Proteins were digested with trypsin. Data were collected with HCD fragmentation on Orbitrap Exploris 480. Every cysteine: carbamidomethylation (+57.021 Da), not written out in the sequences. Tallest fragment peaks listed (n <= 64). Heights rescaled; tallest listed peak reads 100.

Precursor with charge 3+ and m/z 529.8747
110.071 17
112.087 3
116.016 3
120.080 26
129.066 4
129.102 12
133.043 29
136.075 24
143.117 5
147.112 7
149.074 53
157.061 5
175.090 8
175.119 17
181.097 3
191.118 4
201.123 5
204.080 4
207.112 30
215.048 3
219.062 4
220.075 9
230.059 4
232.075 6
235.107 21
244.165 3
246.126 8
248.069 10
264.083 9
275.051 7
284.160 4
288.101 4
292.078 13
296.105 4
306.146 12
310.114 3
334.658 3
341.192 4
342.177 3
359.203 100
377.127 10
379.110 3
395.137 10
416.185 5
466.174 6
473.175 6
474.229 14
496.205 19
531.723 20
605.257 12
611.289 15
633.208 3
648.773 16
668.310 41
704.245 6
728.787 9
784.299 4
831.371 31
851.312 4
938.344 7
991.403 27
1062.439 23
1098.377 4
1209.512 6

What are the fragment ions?
175.119 -> y1 +R, 359.203 -> y3 +PS, 474.229 -> y4 +D, 611.289 -> y5 +H, 306.146 -> y5^2+, 668.310 -> y6 +G, 334.658 -> y6^2+, 831.371 -> y7 +Y, 416.185 -> y7^2+, 991.403 -> y8 +C, 496.205 -> y8^2+, 1062.439 -> y9 +A, 531.723 -> y9^2+, 1209.512 -> y10 +F, 605.257 -> y10^2+, 648.773 -> y11^2+ +S, 728.787 -> y12^2+ +C, 292.078 -> b2 +MC, 379.110 -> b3 +S, 341.192 -> y3-H2O, 342.177 -> y3-NH3, 264.083 -> a2, 204.080 -> int(AC-CO), 207.112 -> int(SF-CO), 220.075 -> int(CS-CO), 230.059 -> int(CS-H2O), 232.075 -> int(AC), 235.107 -> int(SF), 248.069 -> int(CS), 310.114 -> int(GHD), 377.127 -> int(CSF-H2O), 395.137 -> int(CSF), 466.174 -> int(CSFA), 473.175 -> int(YGHD), 110.071 -> immonium H, 112.087 -> immonium R-NH3, 120.080 -> immonium F, 133.043 -> immonium C(cam), 136.075 -> immonium Y

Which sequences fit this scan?
MCSFACYGHDPSR
Conf.: very strong

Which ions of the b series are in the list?
b2 and b3.